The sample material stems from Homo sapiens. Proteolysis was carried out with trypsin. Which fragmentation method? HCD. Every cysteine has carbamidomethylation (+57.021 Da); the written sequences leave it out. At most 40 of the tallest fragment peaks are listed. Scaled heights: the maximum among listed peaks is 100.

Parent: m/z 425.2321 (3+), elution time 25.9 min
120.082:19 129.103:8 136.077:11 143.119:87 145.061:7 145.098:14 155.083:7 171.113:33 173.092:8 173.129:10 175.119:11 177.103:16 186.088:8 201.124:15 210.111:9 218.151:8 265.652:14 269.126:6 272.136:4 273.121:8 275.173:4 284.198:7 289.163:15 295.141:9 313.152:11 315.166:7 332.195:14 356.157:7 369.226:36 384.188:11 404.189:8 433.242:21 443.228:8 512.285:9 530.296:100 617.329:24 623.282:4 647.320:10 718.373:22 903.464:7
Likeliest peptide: GLLSGQTSPTNAK
P(correct): 0.99
Modified residues: none; Formula: C53H92N16O20; Mass error: +5.6 ppm; Bonds covered: 9 of 12; From protein: BLOC-1-related complex subunit 5 (BORCS5, Q969J3); Protein positions: 68-80; Precursor neutral mass: 1272.674 Da
Explained peaks: [(218.151, "y2"), (332.195, "y3"), (433.242, "y4"), (530.296, "y5"), (265.652, "y5^2"), (617.329, "y6"), (718.373, "y7"), (903.464, "y9"), (171.113, "b2"), (284.198, "b3"), (129.103, "y1-18"), (201.124, "y2-17"), (315.166, "y3-17"), (512.285, "y5-18"), (443.228, "y9-18^2"), (143.119, "a2"), (145.061, "internal SG"), (186.088, "internal GQ"), (273.121, "internal SGQ"), (295.141, "internal PTN-18"), (313.152, "internal PTN"), (384.188, "internal PTNA")]